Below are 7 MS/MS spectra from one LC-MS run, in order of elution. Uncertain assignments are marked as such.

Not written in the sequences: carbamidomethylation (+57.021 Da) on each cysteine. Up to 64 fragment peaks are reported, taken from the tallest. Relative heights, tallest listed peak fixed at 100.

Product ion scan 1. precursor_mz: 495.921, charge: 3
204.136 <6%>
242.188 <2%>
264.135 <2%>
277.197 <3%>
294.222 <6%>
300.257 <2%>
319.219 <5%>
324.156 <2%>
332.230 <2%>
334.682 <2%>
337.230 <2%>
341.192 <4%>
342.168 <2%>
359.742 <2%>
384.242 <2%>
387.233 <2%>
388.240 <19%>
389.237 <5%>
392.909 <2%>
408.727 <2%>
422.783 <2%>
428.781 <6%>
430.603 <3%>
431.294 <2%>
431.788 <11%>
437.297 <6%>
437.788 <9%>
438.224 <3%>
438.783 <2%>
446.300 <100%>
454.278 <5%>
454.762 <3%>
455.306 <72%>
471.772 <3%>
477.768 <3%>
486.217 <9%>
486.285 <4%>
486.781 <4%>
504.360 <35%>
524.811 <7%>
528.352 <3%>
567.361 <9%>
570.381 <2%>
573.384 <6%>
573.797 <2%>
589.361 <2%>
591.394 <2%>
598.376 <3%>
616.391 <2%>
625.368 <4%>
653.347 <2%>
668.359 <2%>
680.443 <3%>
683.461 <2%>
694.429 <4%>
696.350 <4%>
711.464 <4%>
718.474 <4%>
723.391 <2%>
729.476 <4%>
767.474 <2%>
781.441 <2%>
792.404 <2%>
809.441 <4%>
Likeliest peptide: LKATVT[Phospho]PS[Phospho]PVKGK
Conf.: high
Matched peaks: 204.136 [y2], 242.188 [b2], 332.230 [y3], 431.294 [y4], 438.224 [y8-H3PO4²⁺], 528.352 [y5], 573.797 [y11-H3PO4²⁺], 694.429 [y7-H3PO4], 792.404 [y7]

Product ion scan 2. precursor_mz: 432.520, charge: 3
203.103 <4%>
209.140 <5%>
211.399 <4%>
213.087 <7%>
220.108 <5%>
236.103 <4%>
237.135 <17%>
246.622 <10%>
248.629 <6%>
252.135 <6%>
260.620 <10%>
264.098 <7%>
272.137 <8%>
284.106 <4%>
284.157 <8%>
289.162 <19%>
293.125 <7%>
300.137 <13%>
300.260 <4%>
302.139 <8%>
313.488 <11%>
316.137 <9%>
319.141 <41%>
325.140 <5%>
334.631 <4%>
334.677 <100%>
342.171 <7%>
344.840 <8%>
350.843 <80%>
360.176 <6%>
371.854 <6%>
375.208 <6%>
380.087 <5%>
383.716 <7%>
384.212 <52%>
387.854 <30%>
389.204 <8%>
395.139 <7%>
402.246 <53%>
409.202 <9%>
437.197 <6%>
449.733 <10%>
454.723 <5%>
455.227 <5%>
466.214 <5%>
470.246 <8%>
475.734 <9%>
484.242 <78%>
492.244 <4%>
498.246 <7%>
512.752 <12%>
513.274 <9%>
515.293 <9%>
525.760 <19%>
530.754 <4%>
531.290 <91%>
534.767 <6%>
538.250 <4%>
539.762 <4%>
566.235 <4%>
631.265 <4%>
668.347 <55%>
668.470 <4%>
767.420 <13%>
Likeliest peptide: ETS[Phospho]MVHELNR
Conf.: high
Matched peaks: 203.103 [a2], 209.140 [int. VH-CO], 213.087 [b2-H2O], 237.135 [int. VH], 272.137 [y2-NH3], 289.162 [y2], 334.677 [y5²⁺], 375.208 [y6-H2O²⁺], 380.087 [b3-H2O], 384.212 [y6²⁺], 402.246 [y3], 449.733 [y7²⁺], 484.242 [y8-H3PO4²⁺], 513.274 [y4-H2O], 531.290 [y4], 534.767 [y9-H3PO4²⁺], 668.347 [y5], 767.420 [y6]

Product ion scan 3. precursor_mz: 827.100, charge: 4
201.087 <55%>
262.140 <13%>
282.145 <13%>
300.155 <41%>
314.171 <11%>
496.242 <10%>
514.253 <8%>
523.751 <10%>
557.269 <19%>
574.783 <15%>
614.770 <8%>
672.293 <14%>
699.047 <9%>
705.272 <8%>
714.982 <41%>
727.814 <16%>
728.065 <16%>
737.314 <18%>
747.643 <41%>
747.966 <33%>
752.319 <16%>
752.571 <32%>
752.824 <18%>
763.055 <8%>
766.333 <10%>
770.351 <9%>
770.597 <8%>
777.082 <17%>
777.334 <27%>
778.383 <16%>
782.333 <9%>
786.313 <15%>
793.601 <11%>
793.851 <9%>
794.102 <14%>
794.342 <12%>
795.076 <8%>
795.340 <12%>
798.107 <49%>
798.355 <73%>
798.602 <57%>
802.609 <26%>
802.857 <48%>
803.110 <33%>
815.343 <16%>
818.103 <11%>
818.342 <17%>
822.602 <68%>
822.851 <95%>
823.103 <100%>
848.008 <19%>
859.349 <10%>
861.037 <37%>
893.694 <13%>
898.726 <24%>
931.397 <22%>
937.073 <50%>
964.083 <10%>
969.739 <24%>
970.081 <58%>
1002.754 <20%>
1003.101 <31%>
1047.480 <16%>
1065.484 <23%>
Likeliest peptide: EAVVDLHADDSRIS[Phospho]EDETERNGDDGTHDK
Conf.: low
Other possibilities: EAVVDLHADDS[Phospho]RISEDETERNGDDGTHDK [low]
Matched peaks for the first candidate: 201.087 [b2], 262.140 [y2], 282.145 [b3-H2O], 300.155 [b3], 314.171 [int. VVD], 496.242 [b5-H2O], 514.253 [b5], 557.269 [y5], 672.293 [y6], 737.314 [y13²⁺], 747.643 [y19³⁺], 752.319 [y26⁴⁺], 752.571 [y26⁴⁺ isotope], 752.824 [y26⁴⁺ 2nd isotope], 777.082 [y27⁴⁺], 777.334 [y27⁴⁺ isotope], 786.313 [y14-NH3²⁺], 802.609 [precursor-H3PO4⁴⁺], 802.857 [precursor-H3PO4⁴⁺ isotope], 803.110 [precursor-H3PO4⁴⁺ 2nd isotope], 822.602 [precursor-H2O⁴⁺], 822.851 [precursor-NH3⁴⁺], 823.103 [precursor-NH3⁴⁺ isotope], 848.008 [y22³⁺], 859.349 [y15²⁺], 893.694 [y23³⁺], 931.397 [y24³⁺], 969.739 [b26³⁺], 970.081 [b26³⁺ isotope], 1002.754 [y26³⁺], 1047.480 [b10-H2O], 1065.484 [b10]

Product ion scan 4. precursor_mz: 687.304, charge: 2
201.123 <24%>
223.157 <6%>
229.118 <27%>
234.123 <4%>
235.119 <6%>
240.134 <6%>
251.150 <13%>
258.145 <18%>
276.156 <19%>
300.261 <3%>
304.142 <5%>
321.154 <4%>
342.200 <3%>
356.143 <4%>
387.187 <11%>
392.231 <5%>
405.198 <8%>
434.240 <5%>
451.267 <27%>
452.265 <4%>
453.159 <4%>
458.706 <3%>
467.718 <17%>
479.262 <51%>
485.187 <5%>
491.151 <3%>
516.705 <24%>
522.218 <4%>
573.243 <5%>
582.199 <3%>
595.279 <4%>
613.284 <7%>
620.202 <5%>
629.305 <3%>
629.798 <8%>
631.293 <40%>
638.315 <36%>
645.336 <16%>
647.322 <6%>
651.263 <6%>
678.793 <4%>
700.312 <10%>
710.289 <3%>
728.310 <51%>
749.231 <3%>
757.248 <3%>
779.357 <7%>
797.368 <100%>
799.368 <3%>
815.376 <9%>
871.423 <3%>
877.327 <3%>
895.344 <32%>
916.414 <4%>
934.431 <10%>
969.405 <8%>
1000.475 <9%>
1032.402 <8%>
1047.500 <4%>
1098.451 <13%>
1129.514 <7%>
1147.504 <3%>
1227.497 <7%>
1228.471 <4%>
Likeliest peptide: DLLHPS[Phospho]PEEEK
Conf.: very high
Matched peaks: 201.123 [a2], 223.157 [int. LH-CO], 229.118 [b2], 235.119 [int. HP], 251.150 [int. LH], 258.145 [y2-H2O], 276.156 [y2], 342.200 [b3], 356.143 [int. PEE], 387.187 [y3-H2O], 405.198 [y3], 451.267 [a4], 467.718 [y8-H3PO4²⁺], 479.262 [b4], 485.187 [int. PEEE], 491.151 [int. PS[Phospho]PE], 516.705 [y8²⁺], 573.243 [y9²⁺], 613.284 [y5-H2O], 631.293 [y5], 638.315 [precursor-H3PO4²⁺], 645.336 [b6-H3PO4], 678.793 [precursor-NH3²⁺], 700.312 [y6-H3PO4], 797.368 [y7-H3PO4], 871.423 [b8-H3PO4], 877.327 [y7-H2O], 895.344 [y7], 934.431 [y8-H3PO4], 969.405 [b8], 1000.475 [b9-H3PO4], 1032.402 [y8], 1098.451 [b9], 1129.514 [b10-H3PO4], 1227.497 [b10]

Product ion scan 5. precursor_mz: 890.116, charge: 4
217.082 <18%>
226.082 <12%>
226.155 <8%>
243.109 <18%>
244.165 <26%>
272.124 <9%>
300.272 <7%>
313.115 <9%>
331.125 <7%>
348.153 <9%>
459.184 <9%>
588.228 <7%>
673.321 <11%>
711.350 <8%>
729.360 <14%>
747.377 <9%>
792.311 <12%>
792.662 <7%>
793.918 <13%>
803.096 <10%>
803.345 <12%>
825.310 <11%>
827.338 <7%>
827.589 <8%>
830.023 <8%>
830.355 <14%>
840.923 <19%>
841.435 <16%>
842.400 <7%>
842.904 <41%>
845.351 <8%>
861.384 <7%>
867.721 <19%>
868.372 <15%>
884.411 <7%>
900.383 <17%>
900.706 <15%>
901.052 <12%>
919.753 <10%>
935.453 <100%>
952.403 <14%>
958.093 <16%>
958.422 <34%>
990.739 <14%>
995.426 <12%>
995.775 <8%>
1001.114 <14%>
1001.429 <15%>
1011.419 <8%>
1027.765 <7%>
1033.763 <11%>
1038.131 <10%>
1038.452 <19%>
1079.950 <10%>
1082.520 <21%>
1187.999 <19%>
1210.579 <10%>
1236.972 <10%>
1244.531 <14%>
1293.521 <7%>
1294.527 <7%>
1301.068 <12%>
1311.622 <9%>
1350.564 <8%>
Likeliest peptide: DTNQEDGVIISEHGEDEMDMES[Phospho]EKEEEKPK
Conf.: high
Matched peaks: 217.082 [b2], 226.155 [y2-H2O], 244.165 [y2], 272.124 [int. DGV], 313.115 [b3-H2O], 331.125 [b3], 459.184 [b4], 588.228 [b5], 673.321 [y11-H3PO4²⁺], 845.351 [y13²⁺], 900.383 [y22³⁺], 952.403 [y24³⁺], 990.739 [y25³⁺], 1011.419 [y17-H3PO4²⁺], 1033.763 [y26³⁺], 1079.950 [y18-H3PO4²⁺], 1187.999 [y20-H3PO4²⁺], 1236.972 [y20²⁺], 1244.531 [y21-H3PO4²⁺], 1293.521 [y21²⁺], 1301.068 [y22-H3PO4²⁺]

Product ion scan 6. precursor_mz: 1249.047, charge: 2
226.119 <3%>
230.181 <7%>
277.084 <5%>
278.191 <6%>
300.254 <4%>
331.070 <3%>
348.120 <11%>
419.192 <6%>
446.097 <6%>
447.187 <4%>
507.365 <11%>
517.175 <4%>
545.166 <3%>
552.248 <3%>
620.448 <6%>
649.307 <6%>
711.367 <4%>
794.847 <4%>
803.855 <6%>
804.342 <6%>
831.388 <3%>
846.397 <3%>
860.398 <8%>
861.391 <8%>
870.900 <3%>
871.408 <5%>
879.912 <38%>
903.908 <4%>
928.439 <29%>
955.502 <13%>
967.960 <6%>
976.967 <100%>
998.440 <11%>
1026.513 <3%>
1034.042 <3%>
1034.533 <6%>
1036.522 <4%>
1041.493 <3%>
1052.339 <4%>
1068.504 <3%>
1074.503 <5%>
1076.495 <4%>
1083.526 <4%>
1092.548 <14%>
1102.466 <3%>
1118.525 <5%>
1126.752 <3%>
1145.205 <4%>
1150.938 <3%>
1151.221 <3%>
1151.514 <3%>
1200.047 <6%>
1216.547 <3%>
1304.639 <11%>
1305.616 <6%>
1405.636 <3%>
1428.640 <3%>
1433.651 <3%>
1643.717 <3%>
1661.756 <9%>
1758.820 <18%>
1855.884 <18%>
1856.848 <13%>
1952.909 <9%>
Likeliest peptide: S[Phospho]YDVPPPPMEPDHPFYSNISK
Conf.: very high
Matched peaks: 331.070 [b2], 348.120 [b3-H3PO4], 446.097 [b3], 447.187 [b4-H3PO4], 545.166 [b4], 552.248 [int. PPPME], 649.307 [int. PPPPME], 711.367 [y6], 831.388 [y14²⁺], 870.900 [y15-H2O²⁺], 871.408 [y15-NH3²⁺], 879.912 [y15²⁺], 928.439 [y16²⁺], 967.960 [y17-H2O²⁺], 976.967 [y17²⁺], 1092.548 [y9], 1200.047 [precursor-H3PO4²⁺], 1304.639 [y11], 1661.756 [y14], 1758.820 [y15], 1855.884 [y16], 1952.909 [y17]

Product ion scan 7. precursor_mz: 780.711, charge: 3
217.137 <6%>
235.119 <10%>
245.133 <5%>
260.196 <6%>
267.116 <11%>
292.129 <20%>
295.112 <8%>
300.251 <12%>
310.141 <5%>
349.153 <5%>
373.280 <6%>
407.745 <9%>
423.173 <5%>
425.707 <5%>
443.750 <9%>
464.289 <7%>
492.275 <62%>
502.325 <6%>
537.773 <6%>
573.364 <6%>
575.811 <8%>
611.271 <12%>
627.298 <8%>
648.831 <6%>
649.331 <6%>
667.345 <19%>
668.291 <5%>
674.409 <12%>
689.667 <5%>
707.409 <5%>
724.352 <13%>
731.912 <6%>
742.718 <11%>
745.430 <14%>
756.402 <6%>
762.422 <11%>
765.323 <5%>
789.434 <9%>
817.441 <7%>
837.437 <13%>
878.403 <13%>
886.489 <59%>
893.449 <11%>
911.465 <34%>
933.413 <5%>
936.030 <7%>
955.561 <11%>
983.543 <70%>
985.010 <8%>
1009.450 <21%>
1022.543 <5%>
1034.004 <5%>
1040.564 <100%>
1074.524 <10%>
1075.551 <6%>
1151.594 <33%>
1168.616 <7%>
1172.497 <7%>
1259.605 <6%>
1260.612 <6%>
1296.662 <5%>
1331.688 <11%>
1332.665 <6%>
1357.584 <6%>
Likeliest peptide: GSKS[Phospho]PDLLMYQGPPDTAEIIK
Conf.: high
Other possibilities: GS[Phospho]KSPDLLMYQGPPDTAEIIK [very low]
Matched peaks for the first candidate: 217.137 [int. LM-CO], 245.133 [int. LM], 260.196 [y2], 267.116 [int. MY-CO], 292.129 [int. YQ], 295.112 [int. MY], 310.141 [int. PPD], 349.153 [int. YQG], 373.280 [y3], 423.173 [int. MYQ], 443.750 [y8²⁺], 492.275 [y9²⁺], 502.325 [y4], 537.773 [b10-H3PO4²⁺], 573.364 [y5], 575.811 [y11-H2O²⁺], 611.271 [int. PPDTAE], 627.298 [int. PDTAEI], 667.345 [b7-H3PO4], 674.409 [y6], 765.323 [b7], 789.434 [y7], 878.403 [b8], 886.489 [y8], 893.449 [y16-H2O²⁺], 911.465 [b9-H3PO4], 983.543 [y9], 1009.450 [b9], 1022.543 [y10-H2O], 1040.564 [y10], 1074.524 [b10-H3PO4], 1151.594 [y11-NH3], 1168.616 [y11], 1172.497 [b10], 1259.605 [b12-H3PO4], 1260.612 [b12-H3PO4 isotope], 1331.688 [y12], 1357.584 [b12]

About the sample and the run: The biological source of the sample is Homo sapiens. Sample details: strain: Jurkat (CD22BBz CAR clone) co-incubated with NALM6; material: cells; time: 15 min co-incubation; extract: phosphopeptides (TiO2 and Fe-NTA enrichment); fraction: high pH fraction 5. Cleavage enzyme: trypsin. The spectra come from Q Exactive HF-X, and fragmentation was by HCD.